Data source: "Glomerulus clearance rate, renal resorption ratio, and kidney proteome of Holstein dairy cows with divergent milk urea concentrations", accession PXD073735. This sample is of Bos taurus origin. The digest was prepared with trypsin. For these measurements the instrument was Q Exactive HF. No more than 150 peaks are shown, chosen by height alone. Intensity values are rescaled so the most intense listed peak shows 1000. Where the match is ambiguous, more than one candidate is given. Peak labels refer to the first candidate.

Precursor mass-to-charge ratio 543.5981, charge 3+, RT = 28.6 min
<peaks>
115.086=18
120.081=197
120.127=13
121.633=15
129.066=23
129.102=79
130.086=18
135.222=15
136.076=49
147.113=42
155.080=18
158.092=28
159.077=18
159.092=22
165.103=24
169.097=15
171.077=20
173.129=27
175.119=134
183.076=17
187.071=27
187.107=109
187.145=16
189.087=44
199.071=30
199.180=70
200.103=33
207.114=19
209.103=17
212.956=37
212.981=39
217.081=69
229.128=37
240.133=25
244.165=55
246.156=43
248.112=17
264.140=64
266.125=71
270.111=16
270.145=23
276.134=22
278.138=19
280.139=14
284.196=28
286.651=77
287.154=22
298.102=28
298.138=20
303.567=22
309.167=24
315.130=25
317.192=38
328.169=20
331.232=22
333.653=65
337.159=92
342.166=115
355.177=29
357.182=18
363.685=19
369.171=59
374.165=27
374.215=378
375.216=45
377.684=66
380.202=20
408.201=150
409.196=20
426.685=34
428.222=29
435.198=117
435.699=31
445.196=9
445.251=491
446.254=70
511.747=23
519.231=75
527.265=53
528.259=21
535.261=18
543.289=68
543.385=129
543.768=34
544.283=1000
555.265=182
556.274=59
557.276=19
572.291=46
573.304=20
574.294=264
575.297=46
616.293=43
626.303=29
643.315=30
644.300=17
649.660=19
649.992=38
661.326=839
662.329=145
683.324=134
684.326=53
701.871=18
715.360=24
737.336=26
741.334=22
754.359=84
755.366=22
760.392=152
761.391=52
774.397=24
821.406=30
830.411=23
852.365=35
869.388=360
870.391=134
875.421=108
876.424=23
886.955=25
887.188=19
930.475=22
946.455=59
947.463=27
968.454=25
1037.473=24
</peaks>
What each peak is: 120.081 = immonium F, 129.066 = b2, 158.092 = y1-NH3, 159.077 = int AD-CO, 169.097 = int VS-H2O, 175.119 = y1, 187.071 = int AD, 187.107 = int VS, 189.087 = int SE-CO, 199.071 = int SE-H2O, 200.103 = int QA, 209.103 = int AH, 217.081 = int SE, 229.128 = y2-NH3, 246.156 = y2, 248.112 = b3-H2O, 266.125 = b3, 276.134 = int FQ, 278.138 = b6^2, 280.139 = int AHA, 309.167 = a4, 315.130 = int QAD, 317.192 = y3, 333.653 = b7-NH3^2, 337.159 = b4, 342.166 = b7^2, 369.171 = b8-NH3^2, 374.215 = y4, 375.216 = y4+i, 377.684 = b8^2, 380.202 = a5, 408.201 = b5, 426.685 = b9-NH3^2, 428.222 = y5-NH3, 435.198 = b9^2, 435.699 = b9^2+i, 445.251 = y5, 446.254 = y5+i, 555.265 = b6, 574.294 = y6, 575.297 = y6+i, 643.315 = y7-H2O, 644.300 = y7-NH3, 661.326 = y7, 662.329 = y7+i, 683.324 = b7, 684.326 = b7+i, 737.336 = b8-NH3, 754.359 = b8, 755.366 = b8+i, 760.392 = y8, 761.391 = y8+i, 852.365 = b9-NH3, 869.388 = b9, 870.391 = b9+i, 875.421 = y9, 876.424 = y9+i, 946.455 = y10, 947.463 = y10+i, 968.454 = b10, 1037.473 = b11-H2O
Sequence: GAHAAFQADVSEAGAAR
Estimated confidence: 99%
Competing matches: none close
Modified residues: none | Elemental formula: C68H105N23O24 | Theoretical neutral mass: 1627.7703 Da | Precursor error: +1.3 ppm | Explained intensity: 65% | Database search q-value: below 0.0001 | Organism: Bos taurus | Precursor neutral mass: 1627.772 Da | Stretches of unproven order: G1-A2